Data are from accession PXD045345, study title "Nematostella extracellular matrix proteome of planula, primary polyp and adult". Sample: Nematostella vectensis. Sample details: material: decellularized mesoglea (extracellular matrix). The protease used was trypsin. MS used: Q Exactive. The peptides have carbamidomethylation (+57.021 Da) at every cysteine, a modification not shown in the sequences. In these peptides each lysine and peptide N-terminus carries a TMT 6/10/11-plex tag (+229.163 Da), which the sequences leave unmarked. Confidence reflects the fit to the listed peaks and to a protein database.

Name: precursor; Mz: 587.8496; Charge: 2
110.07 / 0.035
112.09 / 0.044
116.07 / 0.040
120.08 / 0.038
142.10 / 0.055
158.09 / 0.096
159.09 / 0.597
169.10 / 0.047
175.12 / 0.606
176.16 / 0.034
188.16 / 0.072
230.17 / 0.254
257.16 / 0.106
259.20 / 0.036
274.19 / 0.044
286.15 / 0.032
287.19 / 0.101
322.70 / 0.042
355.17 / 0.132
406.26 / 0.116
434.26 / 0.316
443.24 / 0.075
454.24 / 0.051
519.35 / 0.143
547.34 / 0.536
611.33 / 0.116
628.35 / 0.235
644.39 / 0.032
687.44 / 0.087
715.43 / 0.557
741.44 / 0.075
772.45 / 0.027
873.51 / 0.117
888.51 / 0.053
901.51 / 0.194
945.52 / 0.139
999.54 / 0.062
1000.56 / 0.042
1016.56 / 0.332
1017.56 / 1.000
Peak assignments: 175.12 [y1]; 274.19 [y2]; 628.35 [y5]; 741.44 [y6]; 888.51 [y7]; 287.19 [b1]; 434.26 [b2]; 547.34 [b3]; 644.39 [b4]; 715.43 [b5]; 901.51 [b6]; 158.09 [y1-NH3]; 257.16 [y2-NH3]; 443.24 [y3-NH3]; 611.33 [y5-NH3]; 259.20 [a1]; 406.26 [a2]; 519.35 [a3]; 687.44 [a5]; 873.51 [a6]; 169.10 [internal-PA]; 286.15 [internal-WV]; 355.17 [internal-PAW]; 454.24 [internal-PAWV]; 112.09 [Imm-R-NH3]; 120.08 [Imm-F]; 159.09 [Imm-W]; 230.17 [intact tag]
Ranking:
1. GFIPAWVR (secure)
Modifications: only the fixed ones
Chemical formula: C55[13C]4H88N13[15N]O11
Calculated mass: 1173.6862 Da
Mass error: -1.3 ppm
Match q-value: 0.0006
Organism: Nematostella vectensis
Observed mass: 1173.685 Da
Order not shown by the fragments: none